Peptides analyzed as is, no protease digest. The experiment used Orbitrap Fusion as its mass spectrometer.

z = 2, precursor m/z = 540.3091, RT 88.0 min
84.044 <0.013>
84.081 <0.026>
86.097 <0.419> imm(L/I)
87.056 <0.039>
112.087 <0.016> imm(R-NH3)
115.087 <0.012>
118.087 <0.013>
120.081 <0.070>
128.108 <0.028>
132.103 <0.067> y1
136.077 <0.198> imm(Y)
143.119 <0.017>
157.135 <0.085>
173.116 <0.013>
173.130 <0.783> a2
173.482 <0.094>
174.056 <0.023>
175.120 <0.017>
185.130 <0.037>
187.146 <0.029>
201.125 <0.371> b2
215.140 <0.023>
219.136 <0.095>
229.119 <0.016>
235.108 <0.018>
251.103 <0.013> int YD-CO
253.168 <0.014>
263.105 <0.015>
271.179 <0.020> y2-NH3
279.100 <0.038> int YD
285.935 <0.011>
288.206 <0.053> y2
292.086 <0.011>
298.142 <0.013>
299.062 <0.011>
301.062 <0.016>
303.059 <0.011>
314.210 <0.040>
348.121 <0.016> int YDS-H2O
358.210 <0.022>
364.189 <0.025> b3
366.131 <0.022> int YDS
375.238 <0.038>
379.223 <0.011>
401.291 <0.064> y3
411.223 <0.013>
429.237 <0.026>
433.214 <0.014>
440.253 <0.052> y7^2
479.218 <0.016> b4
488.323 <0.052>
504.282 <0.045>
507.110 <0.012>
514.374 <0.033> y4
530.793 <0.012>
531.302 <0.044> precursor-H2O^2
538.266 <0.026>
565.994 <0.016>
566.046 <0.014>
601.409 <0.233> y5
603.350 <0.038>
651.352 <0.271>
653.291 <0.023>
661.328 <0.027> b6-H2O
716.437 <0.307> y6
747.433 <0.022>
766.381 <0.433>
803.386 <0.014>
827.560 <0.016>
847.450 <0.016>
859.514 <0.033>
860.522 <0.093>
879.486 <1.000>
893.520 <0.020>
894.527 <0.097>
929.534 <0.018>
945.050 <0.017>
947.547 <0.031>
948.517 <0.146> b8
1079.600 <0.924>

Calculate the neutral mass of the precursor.
The calculation (m/z − 1.00728) × 2 returns 1078.604 Da.

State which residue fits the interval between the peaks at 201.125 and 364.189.
The observed gap, 163.064, agrees with the residue mass of tyrosine (Y), 163.063.

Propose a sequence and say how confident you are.
SLYDSIIRI [confident]
Likely interfering peptide: SLLDFERSL (2+), giving y2 219.136, b3 314.210, y3 375.238, b4 429.237, y4 504.282, y5 651.352, y6 766.381